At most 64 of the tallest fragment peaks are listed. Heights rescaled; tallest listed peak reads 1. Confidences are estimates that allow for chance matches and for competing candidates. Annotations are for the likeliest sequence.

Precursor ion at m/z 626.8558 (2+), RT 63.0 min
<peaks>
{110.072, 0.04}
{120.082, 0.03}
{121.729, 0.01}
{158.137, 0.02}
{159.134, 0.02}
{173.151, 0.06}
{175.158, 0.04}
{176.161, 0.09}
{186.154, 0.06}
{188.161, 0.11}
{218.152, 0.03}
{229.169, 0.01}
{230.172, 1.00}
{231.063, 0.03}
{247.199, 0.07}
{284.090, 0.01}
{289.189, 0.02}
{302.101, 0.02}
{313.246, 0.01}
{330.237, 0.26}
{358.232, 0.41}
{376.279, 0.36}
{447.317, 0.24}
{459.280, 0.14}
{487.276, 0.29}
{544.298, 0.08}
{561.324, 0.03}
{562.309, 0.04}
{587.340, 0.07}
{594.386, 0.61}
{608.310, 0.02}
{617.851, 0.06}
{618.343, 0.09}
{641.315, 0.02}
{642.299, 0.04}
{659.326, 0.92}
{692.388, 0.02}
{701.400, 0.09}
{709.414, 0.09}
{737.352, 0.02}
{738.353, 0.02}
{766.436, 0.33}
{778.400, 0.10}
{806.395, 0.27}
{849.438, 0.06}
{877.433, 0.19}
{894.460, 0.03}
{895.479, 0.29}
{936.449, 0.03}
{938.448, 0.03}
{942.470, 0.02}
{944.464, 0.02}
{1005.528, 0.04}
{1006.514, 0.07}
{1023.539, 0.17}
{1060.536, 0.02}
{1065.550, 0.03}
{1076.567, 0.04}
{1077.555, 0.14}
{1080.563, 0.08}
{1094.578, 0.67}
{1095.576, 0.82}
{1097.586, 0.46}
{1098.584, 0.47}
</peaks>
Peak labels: 376.279 [y1], 447.317 [y2], 594.386 [y3], 709.414 [y4], 766.436 [y5], 895.479 [y6], 358.232 [b1], 487.276 [b2], 544.298 [b3], 659.326 [b4], 806.395 [b5], 877.433 [b6], 692.388 [y4-NH3], 641.315 [b4-H2O], 642.299 [b4-NH3], 330.237 [a1], 459.280 [a2], 778.400 [a5], 849.438 [a6], 617.851 [precursor-H2O^2+], 618.343 [precursor-NH3^2+], 284.090 [internal EGD-H2O], 302.101 [internal EGD], 120.082 [F immonium], 230.172 [cleaved tag]
Putative IDs:
- [+229.1629]-QEGDFAK[+229.1629] (confident, 99%)
Modified residues: a TMT 6/10/11-plex tag on the N-terminus and a TMT 6/10/11-plex tag on K7
Molecular formula: C50[13C]8H91N11[15N]2O17
Calculated monoisotopic mass: 1251.6865 Da
Mass error: +8.4 ppm
Matched intensity: 60%
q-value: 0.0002
Protein: Uncharacterized protein (Dhaf_0992, B8FYG5)
Location: 106-112

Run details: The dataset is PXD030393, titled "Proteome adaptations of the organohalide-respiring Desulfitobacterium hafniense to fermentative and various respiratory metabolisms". The material is from Desulfitobacterium hafniense DCB-2. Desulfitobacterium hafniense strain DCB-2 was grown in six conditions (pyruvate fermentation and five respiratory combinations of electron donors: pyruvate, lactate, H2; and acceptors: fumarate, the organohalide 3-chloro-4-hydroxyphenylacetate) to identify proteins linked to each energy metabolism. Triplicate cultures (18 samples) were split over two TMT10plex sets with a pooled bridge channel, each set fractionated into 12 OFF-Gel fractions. Recorded for this sample: strain: DCB-2; material: cells; extract: OFF-Gel peptide fraction; fraction: 01. Digestion of the proteins employed trypsin. The instrument in this experiment was Orbitrap Fusion Lumos; ions were fragmented by HCD.